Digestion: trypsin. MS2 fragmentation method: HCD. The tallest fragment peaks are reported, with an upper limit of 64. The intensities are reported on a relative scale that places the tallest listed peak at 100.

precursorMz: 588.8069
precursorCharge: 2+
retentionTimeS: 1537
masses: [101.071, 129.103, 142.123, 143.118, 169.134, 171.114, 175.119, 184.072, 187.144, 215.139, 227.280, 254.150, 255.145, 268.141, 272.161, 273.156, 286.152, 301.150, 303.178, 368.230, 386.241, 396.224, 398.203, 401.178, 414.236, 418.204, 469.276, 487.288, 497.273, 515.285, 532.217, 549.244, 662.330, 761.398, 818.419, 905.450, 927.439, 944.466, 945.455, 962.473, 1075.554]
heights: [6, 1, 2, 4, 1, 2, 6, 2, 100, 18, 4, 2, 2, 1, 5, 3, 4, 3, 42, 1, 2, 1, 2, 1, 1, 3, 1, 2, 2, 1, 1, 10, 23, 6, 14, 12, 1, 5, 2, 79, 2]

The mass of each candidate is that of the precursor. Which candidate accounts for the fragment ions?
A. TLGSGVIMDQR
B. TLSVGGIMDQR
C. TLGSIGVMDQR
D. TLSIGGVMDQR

A

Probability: 0.99
Explained peaks:
ion	m/z
a2	187.144
y9	962.473
y2	303.178
y5	662.330
b2	215.139
y7	818.419
y8	905.450
y4	549.244
immonium Q	101.071
y1	175.119
y6	761.398
b3	272.161
y9-H2O	944.466
y2-NH3	286.152
internal LG-CO	143.118
internal GSGV	301.150
y3	418.204
b5-H2O	398.203
y10	1075.554
b3-H2O	254.150
internal LG	171.114
a6	487.288
y9-NH3	945.455
b6-H2O	497.273
y3-NH3	401.178
b6	515.285
y4-NH3	532.217